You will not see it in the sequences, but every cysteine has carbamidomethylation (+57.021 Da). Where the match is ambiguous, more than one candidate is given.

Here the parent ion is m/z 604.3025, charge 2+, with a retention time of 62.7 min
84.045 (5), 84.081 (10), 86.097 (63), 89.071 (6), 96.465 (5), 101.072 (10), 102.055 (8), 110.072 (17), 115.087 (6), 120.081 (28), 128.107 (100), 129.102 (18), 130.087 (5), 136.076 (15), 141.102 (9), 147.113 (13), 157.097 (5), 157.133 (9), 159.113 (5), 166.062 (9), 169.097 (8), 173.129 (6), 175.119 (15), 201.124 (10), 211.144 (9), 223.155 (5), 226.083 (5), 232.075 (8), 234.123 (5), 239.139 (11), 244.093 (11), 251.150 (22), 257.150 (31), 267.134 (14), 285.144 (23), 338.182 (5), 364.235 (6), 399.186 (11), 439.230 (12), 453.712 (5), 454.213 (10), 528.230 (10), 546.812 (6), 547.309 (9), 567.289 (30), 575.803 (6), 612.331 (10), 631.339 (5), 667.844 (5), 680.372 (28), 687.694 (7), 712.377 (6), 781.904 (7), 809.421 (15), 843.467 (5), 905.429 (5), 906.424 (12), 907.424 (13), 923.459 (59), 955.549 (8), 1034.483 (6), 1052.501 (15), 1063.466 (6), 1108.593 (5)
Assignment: TPEAEIFTSGR (strong)
Theoretical neutral mass: 1206.5881 Da
Error: +2.0 ppm
Bonds covered: 4 of 10
Neutral mass: 1206.590 Da
Residues the ladder does not order: T1-A4, F7-G10
Peak labels:
175.119: y1+
567.289: y5+
680.372: y6+
809.421: y7+
399.186: b4+
528.230: b5+
84.045: E-H2O immonium
86.097: L/I immonium
102.055: E immonium
120.081: F immonium

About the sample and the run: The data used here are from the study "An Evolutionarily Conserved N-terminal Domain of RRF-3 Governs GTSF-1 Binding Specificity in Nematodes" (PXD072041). Species in the dataset: Caenorhabditis briggsae and Pristionchus pacificus. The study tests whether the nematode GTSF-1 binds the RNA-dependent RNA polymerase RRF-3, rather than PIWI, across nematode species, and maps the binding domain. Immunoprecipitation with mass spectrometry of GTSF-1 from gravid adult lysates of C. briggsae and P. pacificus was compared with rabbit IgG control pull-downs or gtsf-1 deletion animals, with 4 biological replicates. The protein sample was treated with trypsin for digestion. The instrument was Q Exactive Plus, and the fragmentation method was HCD.